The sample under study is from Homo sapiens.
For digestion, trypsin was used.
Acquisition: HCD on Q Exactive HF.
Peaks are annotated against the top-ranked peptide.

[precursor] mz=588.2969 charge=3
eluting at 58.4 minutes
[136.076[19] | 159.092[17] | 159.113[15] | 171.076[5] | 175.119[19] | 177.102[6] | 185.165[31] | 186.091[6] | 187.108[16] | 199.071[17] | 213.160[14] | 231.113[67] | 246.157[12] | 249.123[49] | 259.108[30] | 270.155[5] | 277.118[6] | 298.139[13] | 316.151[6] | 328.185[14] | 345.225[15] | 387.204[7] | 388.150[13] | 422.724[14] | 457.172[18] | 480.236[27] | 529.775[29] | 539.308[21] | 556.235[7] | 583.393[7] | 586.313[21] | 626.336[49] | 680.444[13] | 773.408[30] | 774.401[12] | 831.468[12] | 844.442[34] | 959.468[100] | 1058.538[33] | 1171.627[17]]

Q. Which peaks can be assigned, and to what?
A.
175.12	y1
246.16	y2
345.23	y3
539.31	y4
270.16	y4^2
626.34	y5
773.41	y6
387.20	y6^2
844.44	y7
422.72	y7^2
959.47	y8
480.24	y8^2
1058.54	y9
529.78	y9^2
1171.63	y10
586.31	y10^2
277.12	b2
259.11	b2-H2O
388.15	b3-H2O
249.12	a2
159.11	SV-CO internal
185.17	VL-CO internal
187.11	SV internal
213.16	VL internal
298.14	ESV-H2O internal
316.15	ESV internal
328.19	LVD internal

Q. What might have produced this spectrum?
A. EFESVLVDAFSH(cam)VAR 0.90

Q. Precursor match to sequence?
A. Since the calculated m/z is 588.2968, the error works out to +0.2 ppm.